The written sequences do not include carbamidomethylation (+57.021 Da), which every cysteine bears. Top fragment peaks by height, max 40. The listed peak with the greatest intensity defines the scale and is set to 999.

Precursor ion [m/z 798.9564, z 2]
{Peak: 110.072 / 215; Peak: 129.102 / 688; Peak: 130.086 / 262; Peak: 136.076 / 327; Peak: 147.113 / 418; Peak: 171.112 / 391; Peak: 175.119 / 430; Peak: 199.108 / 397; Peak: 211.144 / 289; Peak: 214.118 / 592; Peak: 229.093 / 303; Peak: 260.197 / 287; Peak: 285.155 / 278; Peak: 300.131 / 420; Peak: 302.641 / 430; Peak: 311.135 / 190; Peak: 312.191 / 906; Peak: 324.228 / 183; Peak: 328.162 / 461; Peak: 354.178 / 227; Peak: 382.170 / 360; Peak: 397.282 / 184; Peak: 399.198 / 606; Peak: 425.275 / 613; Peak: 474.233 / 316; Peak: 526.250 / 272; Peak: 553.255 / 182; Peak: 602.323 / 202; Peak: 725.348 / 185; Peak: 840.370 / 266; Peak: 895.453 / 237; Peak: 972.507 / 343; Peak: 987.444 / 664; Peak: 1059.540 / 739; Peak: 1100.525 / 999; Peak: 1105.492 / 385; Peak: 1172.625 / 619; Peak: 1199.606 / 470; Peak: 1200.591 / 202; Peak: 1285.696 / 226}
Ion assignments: b3 at 312.191, y10 at 1059.540, y11 at 1172.625, b4 at 425.275, y1 at 175.119, b2 at 199.108, a2 at 171.112, y9 at 972.507, y4 at 474.233, y12 at 1285.696, y5 at 602.323, a4 at 397.282, int(PLI) at 324.228
Leading candidate: TPLIISGLAEKPSDR (confidence 0.99)
Mods: none
Intensity explained: 35%
Cleavages seen: 8 of 14
Protein: Protein translocase subunit SecA (LOC100841935, I1HF07)
Position in protein: 281-295
Taxon: Brachypodium distachyon

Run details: In terms of species, the sample is from Brachypodium distachyon. Co-IP eluates run briefly on 12.5% SDS-PAGE, excised as single band, reduced, alkylated, in-gel trypsin digested; nanoLC on C18 PepMap 25 cm, 30 min gradient; Q Exactive HF-X top-15 DDA with HCD. Conditions of this sample: material: leaf; health: healthy; extract: co-immunoprecipitation eluate, in-gel trypsin digest. Enzyme: trypsin. Fragmented using HCD.